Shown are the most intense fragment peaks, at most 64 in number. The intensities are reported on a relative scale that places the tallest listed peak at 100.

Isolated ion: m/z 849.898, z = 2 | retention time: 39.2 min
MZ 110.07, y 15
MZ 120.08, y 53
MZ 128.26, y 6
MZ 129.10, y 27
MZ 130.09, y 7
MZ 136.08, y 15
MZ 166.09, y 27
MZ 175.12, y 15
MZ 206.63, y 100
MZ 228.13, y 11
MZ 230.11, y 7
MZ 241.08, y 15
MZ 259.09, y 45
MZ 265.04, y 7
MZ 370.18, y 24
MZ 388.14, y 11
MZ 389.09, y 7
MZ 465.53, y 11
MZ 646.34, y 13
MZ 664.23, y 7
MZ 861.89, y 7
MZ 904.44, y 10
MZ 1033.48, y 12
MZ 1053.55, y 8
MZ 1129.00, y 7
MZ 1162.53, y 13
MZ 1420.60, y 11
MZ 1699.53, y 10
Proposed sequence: KQLFEEEEEEELF
Estimated confidence: fairly confident
Not ruled out: n/a
Elemental formula: C76H111N15O29; Calculated mass: 1697.7672 Da; Bonds covered: 6 of 12; Measured neutral mass: 1697.781 Da; Order taken from the database: K1-E5
Matched peaks:
MZ 110.07, y 15, annotation ?
MZ 120.08, y 53, annotation immonium F
MZ 128.26, y 6, annotation ?
MZ 129.10, y 27, annotation ?
MZ 130.09, y 7, annotation ?
MZ 136.08, y 15, annotation ?
MZ 166.09, y 27, annotation y1
MZ 175.12, y 15, annotation ?
MZ 206.63, y 100, annotation ?
MZ 228.13, y 11, annotation ?
MZ 230.11, y 7, annotation ?
MZ 241.08, y 15, annotation ?
MZ 259.09, y 45, annotation ?
MZ 265.04, y 7, annotation ?
MZ 370.18, y 24, annotation ?
MZ 388.14, y 11, annotation ?
MZ 389.09, y 7, annotation ?
MZ 465.53, y 11, annotation ?
MZ 646.34, y 13, annotation b5
MZ 664.23, y 7, annotation ?
MZ 861.89, y 7, annotation ?
MZ 904.44, y 10, annotation b7
MZ 1033.48, y 12, annotation b8
MZ 1053.55, y 8, annotation ?
MZ 1129.00, y 7, annotation ?
MZ 1162.53, y 13, annotation b9
MZ 1420.60, y 11, annotation b11
MZ 1699.53, y 10, annotation ?

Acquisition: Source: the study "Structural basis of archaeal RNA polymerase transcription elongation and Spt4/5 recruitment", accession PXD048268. Species sampled: Pyrococcus furiosus. Conditions of this sample: material: His-tag affinity eluate from cell lysate; genotype: His-tagged rpoD (RNA polymerase subunit D); treatment: pulldown bait: His-tagged RNA polymerase; time: 12 hours growth; medium: half-strength SME with yeast extract, peptone, pyruvate; setting: 95 °C, anaerobic. Proteolysis: trypsin. Run on Q Exactive HF.